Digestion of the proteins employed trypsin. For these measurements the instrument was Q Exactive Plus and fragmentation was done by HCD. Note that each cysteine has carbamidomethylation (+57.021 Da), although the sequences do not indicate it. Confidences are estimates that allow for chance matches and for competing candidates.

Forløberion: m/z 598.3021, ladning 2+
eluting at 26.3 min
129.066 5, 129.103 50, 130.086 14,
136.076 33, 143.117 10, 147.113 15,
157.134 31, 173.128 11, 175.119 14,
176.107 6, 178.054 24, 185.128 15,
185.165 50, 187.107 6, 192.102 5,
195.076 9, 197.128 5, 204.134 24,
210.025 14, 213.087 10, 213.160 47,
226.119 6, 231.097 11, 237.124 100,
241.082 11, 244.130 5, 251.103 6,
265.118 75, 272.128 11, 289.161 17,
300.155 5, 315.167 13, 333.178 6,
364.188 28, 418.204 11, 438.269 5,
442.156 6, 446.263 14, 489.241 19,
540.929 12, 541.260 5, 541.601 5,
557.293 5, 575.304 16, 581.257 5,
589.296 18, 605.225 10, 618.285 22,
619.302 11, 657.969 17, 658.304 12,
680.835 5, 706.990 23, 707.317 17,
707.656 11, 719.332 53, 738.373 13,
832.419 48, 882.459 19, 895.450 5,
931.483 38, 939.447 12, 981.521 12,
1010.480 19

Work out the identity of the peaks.
175.119 y1, 289.161 y3, 418.204 y4, 489.241 y5, 618.285 y6, 719.332 y7, 832.419 y8, 931.483 y9, 265.118 b2, 364.188 b3, 237.124 a2, 589.296 p-H2O++, 185.165 internal VL-CO, 213.087 internal TE-H2O, 213.160 internal VL, 231.097 internal TE, 136.076 imm. Y

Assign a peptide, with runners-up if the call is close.
TYVLTEAEGGR (confident)

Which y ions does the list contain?
y1, y3, y4, y5, y6, y7, y8 and y9.

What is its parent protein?
Elongation factor Tu, mitochondrial (tufm, Q54HB2), residues 339 to 349.

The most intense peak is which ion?
m/z 237.124, ion a2, the first 2 residues (TY), charge 1+, minus CO.

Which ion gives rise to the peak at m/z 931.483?
m/z 931.483: y9, the last 9 residues (VLTEAEGGR), charge 1+.